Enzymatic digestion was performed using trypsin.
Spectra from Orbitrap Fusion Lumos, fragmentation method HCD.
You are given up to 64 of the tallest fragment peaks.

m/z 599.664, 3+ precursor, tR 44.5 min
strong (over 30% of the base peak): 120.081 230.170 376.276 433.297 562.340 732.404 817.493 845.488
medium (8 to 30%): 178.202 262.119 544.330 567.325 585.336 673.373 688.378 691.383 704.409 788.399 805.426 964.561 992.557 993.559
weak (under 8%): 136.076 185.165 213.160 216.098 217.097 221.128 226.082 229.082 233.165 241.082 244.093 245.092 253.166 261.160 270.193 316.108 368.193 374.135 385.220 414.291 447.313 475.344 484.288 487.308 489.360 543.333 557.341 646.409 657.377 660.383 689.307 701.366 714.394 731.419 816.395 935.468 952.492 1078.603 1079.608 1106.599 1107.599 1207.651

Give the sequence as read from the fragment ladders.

The uncharged mass of the precursor at m/z 599.664 (3+) is 1795.970 Da.

y series, C-terminal residue first, counted from water plus a proton (19.018):
y1 376.276: +357.258 = K(+229.16)
y2 433.297: +57.021 = G
y3 562.340: +129.043 = E
y4 691.383: +129.043 = E
y5 805.426: +114.043 = N
y6 952.492: +147.066 = F
From the last y ion up to MH+: 844.49 = an open gap

From the N-terminus, the b series, with one proton (1.007) as its origin:
b2 270.193: +269.186 = a gap that could be L/I + R
b3 385.220: +115.027 = D
b4 484.288: +99.068 = V
b5 585.336: +101.048 = T
b6 732.404: +147.068 = F
b7 845.488: +113.084 = L/I
b8 992.557: +147.069 = F
b9 1106.599: +114.042 = N

These steps get as far as <269.186>DVTFLFNEEGK[+229.1629], leaving the gaps open. Any L could be I.

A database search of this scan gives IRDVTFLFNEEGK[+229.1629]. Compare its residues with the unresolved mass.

- IR: calculated 269.185, observed 269.186
Total: 1795.967 Da calculated, 1795.970 Da from the precursor.

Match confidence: 99%
Marked peaks: imm. F = 120.08, internal-NE-CO = 216.10, internal-NE-H2O = 226.08, tag ion = 230.17, internal-FL-CO = 233.17, internal-NE = 244.09, b2-NH3 = 253.17, internal-FL = 261.16, internal-FN = 262.12, b2 = 270.19, b3-NH3 = 368.19, y1 = 376.28, b3 = 385.22, y2 = 433.30, b4 = 484.29, y3-H2O = 544.33, a5 = 557.34, y3 = 562.34, b5-H2O = 567.33, b5 = 585.34, y4-H2O = 673.37, y4 = 691.38, a6 = 704.41, b6-H2O = 714.39, b6 = 732.40, y5-NH3 = 788.40, y5 = 805.43, a7 = 817.49, b7 = 845.49, y6-NH3 = 935.47, y6 = 952.49, a8 = 964.56, b8 = 992.56, b8+i = 993.56, a9 = 1078.60, a9+i = 1079.61, b9 = 1106.60, b9+i = 1107.60